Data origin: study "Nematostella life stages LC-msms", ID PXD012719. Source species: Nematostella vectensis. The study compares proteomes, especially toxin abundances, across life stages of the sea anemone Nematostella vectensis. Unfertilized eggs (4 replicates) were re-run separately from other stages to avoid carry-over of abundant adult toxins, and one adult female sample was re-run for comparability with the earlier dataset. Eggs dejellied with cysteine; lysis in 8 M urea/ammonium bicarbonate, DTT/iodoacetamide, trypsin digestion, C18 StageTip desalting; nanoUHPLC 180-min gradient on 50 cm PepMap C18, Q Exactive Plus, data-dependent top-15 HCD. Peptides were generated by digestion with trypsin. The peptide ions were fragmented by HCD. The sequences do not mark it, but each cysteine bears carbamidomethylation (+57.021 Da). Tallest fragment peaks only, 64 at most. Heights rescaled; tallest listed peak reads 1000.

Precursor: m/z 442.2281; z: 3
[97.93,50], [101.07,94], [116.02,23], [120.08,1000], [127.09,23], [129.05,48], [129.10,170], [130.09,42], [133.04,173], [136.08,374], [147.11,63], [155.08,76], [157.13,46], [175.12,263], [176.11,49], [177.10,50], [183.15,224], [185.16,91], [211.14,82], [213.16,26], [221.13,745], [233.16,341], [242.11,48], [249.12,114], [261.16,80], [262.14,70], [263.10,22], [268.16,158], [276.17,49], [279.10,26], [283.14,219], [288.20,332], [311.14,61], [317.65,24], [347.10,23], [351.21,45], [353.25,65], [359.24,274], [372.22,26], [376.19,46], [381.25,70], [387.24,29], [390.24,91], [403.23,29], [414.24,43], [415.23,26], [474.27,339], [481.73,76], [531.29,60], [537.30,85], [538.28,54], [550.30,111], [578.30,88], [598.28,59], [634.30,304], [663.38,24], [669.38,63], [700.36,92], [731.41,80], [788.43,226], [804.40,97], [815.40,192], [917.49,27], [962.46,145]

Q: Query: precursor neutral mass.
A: Take the m/z, subtract 1.00728, multiply what remains by 3, and you get 1323.662 Da.

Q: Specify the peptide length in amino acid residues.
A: The peptide has 11 residues.

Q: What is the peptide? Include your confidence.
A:
1. FYPLGLCDAIR, confident, 99%

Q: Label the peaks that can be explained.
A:
120.08 immonium F
136.08 immonium Y
474.27 y4
288.20 y2
634.30 y5
359.24 y3
175.12 y1
183.15 int(PL-CO)
283.14 a2
133.04 immonium C(cam)
268.16 int(PLG)
550.30 a5
804.40 y7
578.30 b5
211.14 int(PL)
381.25 int(PLGL)
311.14 b2
917.49 y8
317.65 y5²⁺
347.10 int(CDA)